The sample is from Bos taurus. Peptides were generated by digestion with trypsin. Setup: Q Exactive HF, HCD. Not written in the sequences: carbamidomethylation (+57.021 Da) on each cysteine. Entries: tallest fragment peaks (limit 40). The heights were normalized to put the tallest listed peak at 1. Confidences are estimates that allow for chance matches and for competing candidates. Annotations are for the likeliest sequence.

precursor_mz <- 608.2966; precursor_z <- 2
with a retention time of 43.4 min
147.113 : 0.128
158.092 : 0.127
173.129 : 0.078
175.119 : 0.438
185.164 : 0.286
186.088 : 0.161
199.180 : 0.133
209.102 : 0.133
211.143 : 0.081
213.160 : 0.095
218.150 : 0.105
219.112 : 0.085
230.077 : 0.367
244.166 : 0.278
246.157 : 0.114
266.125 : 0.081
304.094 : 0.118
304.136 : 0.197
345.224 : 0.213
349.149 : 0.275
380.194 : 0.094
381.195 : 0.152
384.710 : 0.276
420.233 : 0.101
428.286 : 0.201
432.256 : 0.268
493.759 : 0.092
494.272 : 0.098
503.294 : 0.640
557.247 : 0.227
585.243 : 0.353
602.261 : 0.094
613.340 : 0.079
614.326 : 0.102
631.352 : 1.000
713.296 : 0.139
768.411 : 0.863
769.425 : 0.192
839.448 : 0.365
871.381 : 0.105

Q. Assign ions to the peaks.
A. 158.092 = y1-17; 175.119 = y1; 209.102 = int AH; 219.112 = int FA; 230.077 = b3; 246.157 = y2; 266.125 = int HQ; 345.224 = y3; 384.710 = y7^2+; 432.256 = y4; 493.759 = y9^2+; 503.294 = y5; 557.247 = a6; 585.243 = b6; 613.340 = y6-18; 614.326 = y6-17; 631.352 = y6; 713.296 = b7; 768.411 = y7; 839.448 = y8

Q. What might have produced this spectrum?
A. GGDFAHQASVAR (0.99)

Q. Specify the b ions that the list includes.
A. b3, b6 and b7.